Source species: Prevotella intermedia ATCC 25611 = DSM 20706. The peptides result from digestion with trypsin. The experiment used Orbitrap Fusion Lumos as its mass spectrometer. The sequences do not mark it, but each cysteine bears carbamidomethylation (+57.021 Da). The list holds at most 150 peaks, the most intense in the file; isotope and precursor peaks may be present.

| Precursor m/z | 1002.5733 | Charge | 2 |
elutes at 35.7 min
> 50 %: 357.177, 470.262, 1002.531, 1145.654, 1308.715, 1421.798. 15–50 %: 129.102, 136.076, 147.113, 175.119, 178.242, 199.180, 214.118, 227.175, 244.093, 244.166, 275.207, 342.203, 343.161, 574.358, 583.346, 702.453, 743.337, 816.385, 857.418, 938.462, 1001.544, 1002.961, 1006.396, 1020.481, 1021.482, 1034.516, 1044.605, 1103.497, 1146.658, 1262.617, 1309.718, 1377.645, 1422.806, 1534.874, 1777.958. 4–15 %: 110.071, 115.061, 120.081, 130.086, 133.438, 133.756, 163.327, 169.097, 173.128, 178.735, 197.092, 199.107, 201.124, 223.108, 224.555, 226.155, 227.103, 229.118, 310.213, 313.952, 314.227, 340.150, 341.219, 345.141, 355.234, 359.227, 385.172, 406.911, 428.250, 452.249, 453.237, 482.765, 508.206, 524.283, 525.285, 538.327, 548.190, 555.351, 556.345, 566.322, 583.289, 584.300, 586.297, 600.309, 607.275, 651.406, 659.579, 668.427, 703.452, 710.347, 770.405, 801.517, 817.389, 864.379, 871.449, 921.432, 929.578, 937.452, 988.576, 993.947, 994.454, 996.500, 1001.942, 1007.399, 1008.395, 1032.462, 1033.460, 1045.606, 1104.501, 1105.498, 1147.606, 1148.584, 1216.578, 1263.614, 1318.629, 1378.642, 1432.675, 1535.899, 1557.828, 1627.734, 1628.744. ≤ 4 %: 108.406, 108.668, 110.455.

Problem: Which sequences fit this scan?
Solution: LIDQLLYTDQVKGEIKK
Estimated confidence: confident
Runners-up: none

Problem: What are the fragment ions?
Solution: 1308.715 [y11], 470.262 [b4], 1421.798 [y12], 1145.654 [y10], 357.177 [internal IDQ], 129.102 [y1-H2O], 199.180 [a2], 227.175 [b2], 583.346 [b5], 1309.718 [y11 13C], 1422.806 [y12 13C], 702.453 [y6], 574.358 [y5], 342.203 [b3], 147.113 [y1], 1146.658 [y10 13C], 1534.874 [y13], 136.076 [immonium Y], 1044.605 [y9], 275.207 [y2], 343.161 [internal DQV], 1777.958 [y15], 555.351 [a5], 929.578 [y8], 556.345 [y5-H2O], 428.250 [internal KGEI], 801.517 [y7], 703.452 [y6 13C], 1045.606 [y9 13C], 453.237 [b4-NH3], 345.141 [internal TDQ], 508.206 [internal YTDQ], 452.249 [b4-H2O], 355.234 [internal QLL], 566.322 [b5-NH3], 130.086 [y1-NH3]
Further peaks fit a co-eluting peptide: VNYSYDNKYFGEVSYR, charge 2, m/z 1002.46; its peaks: 175.119 [y1], 214.118 [b2], 524.283 [y4], 710.347 [y6], 857.418 [y7], 1020.481 [y8], 1262.617 [y10], 1377.645 [y11], 1627.734 [y13]